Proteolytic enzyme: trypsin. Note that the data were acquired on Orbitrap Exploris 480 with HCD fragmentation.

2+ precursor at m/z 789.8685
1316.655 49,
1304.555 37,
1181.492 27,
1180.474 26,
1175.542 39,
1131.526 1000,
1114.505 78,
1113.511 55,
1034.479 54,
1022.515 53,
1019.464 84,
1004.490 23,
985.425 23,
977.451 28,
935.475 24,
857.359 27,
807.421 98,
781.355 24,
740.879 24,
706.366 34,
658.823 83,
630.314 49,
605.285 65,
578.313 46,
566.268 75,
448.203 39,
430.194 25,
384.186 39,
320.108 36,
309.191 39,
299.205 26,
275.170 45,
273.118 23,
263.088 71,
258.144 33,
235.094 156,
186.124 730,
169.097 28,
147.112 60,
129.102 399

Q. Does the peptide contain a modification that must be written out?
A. Yes: methylthio (MMTS) blocking on C1.

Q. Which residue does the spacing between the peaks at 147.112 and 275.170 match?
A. Difference 128.058, in line with glutamine (Q) (residue mass 128.059).

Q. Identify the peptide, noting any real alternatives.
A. C(+45.99)IGKPGGSLDNSEQK
Conf.: very strong
Also possible: -

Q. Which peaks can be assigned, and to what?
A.
y1-H2O	129.102
y1	147.112
internal GK	186.124
a2	235.094
y2-NH3	258.144
b2	263.088
y2	275.170
internal IGK	299.205
b3	320.108
b4-H2O	430.194
b4	448.203
y11²⁺	566.268
y5	605.285
y12²⁺	630.314
y13²⁺	658.823
y14-H2O²⁺	706.366
precursor-NH3²⁺	781.355
y9	977.451
y10	1034.479
y11-H2O	1113.511
y11-NH3	1114.505
y11	1131.526
b13	1304.555

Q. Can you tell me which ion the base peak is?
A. The ion y11 accounts for m/z 1131.526: the last 11 residues (PGGSLDNSEQK), charge 1+.

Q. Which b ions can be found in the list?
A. b2, b3, b4 and b13.